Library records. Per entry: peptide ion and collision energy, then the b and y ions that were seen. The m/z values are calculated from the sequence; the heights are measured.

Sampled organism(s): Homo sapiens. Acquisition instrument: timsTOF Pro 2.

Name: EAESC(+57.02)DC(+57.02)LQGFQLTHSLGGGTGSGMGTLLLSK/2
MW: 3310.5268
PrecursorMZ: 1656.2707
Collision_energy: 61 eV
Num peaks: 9
347.229 562 y3
460.313 340 y4
573.397 866 y5
674.445 999 y6
692.219 644 b6
731.466 67 y7
852.250 289 b7
1093.392 437 b9
1335.694 348 y15

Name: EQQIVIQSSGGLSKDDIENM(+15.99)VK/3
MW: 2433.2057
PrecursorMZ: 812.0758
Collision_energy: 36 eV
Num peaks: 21
386.167 435 b3
499.251 262 b4
598.320 564 b5
636.302 216 y5
711.404 194 b6
749.386 151 y6
754.867 442 y14^2+
798.383 377 y15^2+
839.462 201 b7
862.412 298 y16^2+
864.413 234 y7
918.954 974 y17^2+
926.494 165 b8
968.488 999 y18^2+
979.440 75 y8
1025.030 485 y19^2+
1089.060 464 y20^2+
1095.023 216 b20^2+
1107.535 331 y9
1194.567 237 y10
1364.673 144 y12

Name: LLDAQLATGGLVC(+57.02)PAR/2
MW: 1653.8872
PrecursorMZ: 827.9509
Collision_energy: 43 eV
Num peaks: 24
246.156 396 y2
342.202 367 b3
343.209 200 y3
413.239 588 b4
503.239 563 y4
541.298 341 b5
602.308 421 y5
654.382 465 b6
715.392 189 y6
725.419 632 b7
772.413 476 y7
826.467 214 b8
829.435 868 y8
883.488 76 b9
930.483 999 y9
940.510 240 b10
1001.520 861 y10
1053.594 174 b11
1114.604 901 y11
1152.662 149 b12
1242.662 94 y12
1313.699 109 y13
1428.726 367 y14
1541.810 149 y15

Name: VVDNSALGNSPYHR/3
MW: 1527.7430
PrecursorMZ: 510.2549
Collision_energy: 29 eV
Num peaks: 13
475.241 522 y3
551.275 731 y10^2+
572.294 777 y4
586.283 575 b6
608.297 483 y11^2+
659.326 307 y5
665.810 999 y12^2+
699.367 72 b7
773.369 255 y6
830.390 561 y7
943.474 431 y8
1014.512 431 y9
1101.544 438 y10

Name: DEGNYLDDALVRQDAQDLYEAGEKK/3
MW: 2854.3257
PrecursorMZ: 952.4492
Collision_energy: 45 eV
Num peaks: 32
245.077 221 b2
302.098 366 b3
416.141 476 b4
461.272 418 y4
532.309 656 y5
579.205 581 b5
590.796 511 y10^2+
626.314 436 y11^2+
661.352 494 y6
692.289 389 b6
745.350 285 b13^2+
807.316 349 b7
824.415 407 y7
825.908 743 y14^2+
838.382 395 b15^2+
875.442 999 y15^2+
902.411 221 b16^2+
931.984 470 y16^2+
937.499 244 y8
967.503 587 y17^2+
993.380 308 b9
1025.016 546 y18^2+
1052.526 569 y9
1082.529 494 y19^2+
1106.464 232 b10
1139.072 685 y20^2+
1180.584 279 y10
1205.532 308 b11
1220.603 261 y21^2+
1251.622 517 y11
1306.135 604 y23^2+
1370.657 232 y24^2+

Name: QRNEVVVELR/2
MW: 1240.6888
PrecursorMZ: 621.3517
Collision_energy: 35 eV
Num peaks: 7
288.203 999 y2
417.246 934 y3
528.253 554 b4
714.451 847 y6
954.500 727 b8
1067.584 195 b9
1113.637 217 y9

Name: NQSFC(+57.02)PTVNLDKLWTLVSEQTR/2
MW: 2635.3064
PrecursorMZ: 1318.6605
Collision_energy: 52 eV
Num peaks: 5
404.225 723 y3
533.268 597 y4
1119.579 746 y9
1276.563 999 b11
1404.658 517 b12

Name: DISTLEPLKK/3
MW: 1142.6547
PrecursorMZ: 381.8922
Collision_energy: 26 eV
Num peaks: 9
275.208 999 y2
364.239 801 y6^2+
388.292 744 y3
485.345 754 y4
614.387 650 y5
659.325 85 b6
727.471 500 y6
828.519 528 y7
997.556 85 b9

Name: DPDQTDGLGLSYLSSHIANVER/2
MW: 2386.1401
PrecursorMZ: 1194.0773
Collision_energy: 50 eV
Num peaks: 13
304.162 610 y2
557.220 884 b5
588.310 336 y5
672.247 495 b6
701.394 999 y6
729.269 849 b7
842.353 504 b8
899.374 416 b9
925.485 637 y8
1012.517 539 y9
1125.601 486 y10
1375.696 371 y12
1545.802 407 y14